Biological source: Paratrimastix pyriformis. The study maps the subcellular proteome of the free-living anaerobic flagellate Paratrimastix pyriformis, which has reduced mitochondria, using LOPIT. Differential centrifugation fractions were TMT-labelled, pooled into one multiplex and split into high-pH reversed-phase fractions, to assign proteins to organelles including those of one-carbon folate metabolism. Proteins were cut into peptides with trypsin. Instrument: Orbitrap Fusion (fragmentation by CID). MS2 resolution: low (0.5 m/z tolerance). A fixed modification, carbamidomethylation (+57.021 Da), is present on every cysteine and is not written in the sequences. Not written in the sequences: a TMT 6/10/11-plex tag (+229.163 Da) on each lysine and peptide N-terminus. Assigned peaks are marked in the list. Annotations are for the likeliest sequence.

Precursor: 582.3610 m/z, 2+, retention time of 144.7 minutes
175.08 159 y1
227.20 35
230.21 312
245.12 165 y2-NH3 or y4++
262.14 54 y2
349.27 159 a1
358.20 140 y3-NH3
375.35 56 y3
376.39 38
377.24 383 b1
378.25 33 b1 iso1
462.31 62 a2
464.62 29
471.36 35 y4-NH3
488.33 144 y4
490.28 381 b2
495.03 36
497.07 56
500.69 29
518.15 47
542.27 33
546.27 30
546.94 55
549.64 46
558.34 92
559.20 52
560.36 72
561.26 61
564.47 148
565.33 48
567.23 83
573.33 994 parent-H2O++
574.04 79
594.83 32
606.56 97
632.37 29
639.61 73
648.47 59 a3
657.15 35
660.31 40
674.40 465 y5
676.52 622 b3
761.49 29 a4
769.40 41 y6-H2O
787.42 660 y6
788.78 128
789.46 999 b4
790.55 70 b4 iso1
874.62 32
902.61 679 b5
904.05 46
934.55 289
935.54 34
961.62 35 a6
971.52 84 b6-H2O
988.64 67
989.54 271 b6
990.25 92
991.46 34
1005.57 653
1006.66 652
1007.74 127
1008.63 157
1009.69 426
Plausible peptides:
1. FLWLLSR	99%
Formula: C55[13C]4H91N12[15N]O11
Calculated mass: 1162.7066 Da
Error: +0.8 ppm
Explained intensity: 61%
Bonds covered: 6 of 6
Taxon: Paratrimastix pyriformis
Stretches of unproven order: none